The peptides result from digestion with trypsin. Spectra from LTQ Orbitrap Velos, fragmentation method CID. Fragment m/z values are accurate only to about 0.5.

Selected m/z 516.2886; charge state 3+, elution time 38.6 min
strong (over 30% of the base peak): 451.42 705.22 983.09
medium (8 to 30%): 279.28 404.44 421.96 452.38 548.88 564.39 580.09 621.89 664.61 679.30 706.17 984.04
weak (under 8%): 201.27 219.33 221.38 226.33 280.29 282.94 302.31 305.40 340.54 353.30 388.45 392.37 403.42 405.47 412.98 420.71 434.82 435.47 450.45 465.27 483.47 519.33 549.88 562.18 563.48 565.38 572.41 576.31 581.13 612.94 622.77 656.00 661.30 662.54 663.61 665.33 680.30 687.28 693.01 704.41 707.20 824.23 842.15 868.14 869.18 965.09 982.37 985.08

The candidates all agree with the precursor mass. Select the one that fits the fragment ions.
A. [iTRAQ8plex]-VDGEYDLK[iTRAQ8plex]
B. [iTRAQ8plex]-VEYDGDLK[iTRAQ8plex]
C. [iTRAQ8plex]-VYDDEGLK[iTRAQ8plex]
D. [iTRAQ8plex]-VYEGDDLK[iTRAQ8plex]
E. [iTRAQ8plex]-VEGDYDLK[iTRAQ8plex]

Chosen: A ([iTRAQ8plex]-VDGEYDLK[iTRAQ8plex]). The number of matched b and y ions is 15 for A, 10 for B, 8 for C, 10 for D and 13 for E.

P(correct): 0.99
Matched peaks:
  451.42 y1
  705.22 b4
  404.44 b1
  564.39 y2
  679.30 y3
  548.88 b7^2
  452.38 y1 iso1
  421.96 y4^2
  706.17 b4 iso1
  282.94 y2^2
  519.33 b2
  680.30 y3 iso1
  434.82 b5^2
  565.38 y2 iso1
  405.47 b1 iso1